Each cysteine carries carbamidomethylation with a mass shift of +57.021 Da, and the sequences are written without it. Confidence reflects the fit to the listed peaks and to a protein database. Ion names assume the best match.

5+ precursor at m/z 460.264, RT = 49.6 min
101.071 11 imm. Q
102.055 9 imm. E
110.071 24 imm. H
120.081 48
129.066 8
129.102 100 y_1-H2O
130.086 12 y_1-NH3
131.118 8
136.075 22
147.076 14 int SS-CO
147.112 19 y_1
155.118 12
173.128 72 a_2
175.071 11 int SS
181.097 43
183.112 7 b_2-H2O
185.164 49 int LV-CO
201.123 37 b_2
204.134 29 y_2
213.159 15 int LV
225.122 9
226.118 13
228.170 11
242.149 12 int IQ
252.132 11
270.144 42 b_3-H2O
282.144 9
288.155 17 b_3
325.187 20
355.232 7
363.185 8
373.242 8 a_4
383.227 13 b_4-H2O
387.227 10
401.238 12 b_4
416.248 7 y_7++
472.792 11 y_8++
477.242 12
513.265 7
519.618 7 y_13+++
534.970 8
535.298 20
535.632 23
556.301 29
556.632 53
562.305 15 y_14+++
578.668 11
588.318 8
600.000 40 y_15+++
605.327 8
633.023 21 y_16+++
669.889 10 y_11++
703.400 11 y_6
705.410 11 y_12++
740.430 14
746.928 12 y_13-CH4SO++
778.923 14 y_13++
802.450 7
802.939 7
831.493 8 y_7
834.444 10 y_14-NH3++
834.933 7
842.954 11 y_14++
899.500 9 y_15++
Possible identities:
#1 LSSLVIQM[Oxidation]AHKEIKEKLEGK: 0.99
Formula: C101H177N27O31S; Matched intensity: 61%; Protein match: A-kinase anchor protein 4 (AKAP4, Q5JQC9); Protein's organism: Homo sapiens; Precursor neutral mass: 2296.284 Da; Order not fixed by the main ion series: L1-S2, H10-E12, E15-E18

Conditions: Sample species: Homo sapiens. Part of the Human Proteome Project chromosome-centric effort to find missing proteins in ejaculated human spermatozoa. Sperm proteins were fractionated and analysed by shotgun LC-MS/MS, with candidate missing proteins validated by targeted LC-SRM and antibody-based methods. Proteolysis was carried out with trypsin. Dissociation method: HCD.